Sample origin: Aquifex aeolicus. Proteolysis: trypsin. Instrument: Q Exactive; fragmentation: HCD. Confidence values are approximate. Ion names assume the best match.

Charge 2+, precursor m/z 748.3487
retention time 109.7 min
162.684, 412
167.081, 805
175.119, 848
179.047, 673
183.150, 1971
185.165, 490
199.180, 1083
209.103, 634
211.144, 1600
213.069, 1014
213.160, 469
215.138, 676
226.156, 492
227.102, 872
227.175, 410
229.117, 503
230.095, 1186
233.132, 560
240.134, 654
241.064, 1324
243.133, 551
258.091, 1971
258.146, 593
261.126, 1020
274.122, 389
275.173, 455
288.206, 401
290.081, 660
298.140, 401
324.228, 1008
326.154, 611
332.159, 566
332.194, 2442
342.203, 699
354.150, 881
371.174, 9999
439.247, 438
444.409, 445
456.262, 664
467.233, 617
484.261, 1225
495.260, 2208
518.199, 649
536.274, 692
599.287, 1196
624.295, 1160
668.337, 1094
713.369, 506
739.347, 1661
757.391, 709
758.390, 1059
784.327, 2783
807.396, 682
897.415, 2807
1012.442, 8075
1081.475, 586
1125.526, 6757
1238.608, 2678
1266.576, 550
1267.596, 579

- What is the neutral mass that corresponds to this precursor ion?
  1494.683 Da = 2 × (m/z − 1.00728).

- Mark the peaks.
  183.150 is int. PI-CO, 199.180 is int. IL-CO, 211.144 is int. PI, 227.175 is int. IL, 229.117 is int. LD, 230.095 is a2, 258.091 is b2, 258.146 is y2-NH3, 274.122 is int. LC[+57.0215], 275.173 is y2, 290.081 is int. C[+57.0215]E, 324.228 is int. PIL, 332.194 is y3, 342.203 is int. ILD, 371.174 is b3, 456.262 is a4, 484.261 is b4, 495.260 is y4, 599.287 is b5, 624.295 is y5, 668.337 is y11^2, 739.347 is parent-H2O^2, 784.327 is y6, 897.415 is y7, 1012.442 is y8, 1125.526 is y9, 1238.608 is y10

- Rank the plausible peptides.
  C[+57.0215]PILDLC[+57.0215]EYGQK [confident, 99%]

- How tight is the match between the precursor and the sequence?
  The error is -1.2 ppm, given a calculated m/z of 748.3496.

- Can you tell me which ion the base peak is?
  The identity of the m/z 371.174 peak is b3: the first 3 residues (CPI), charge 1+.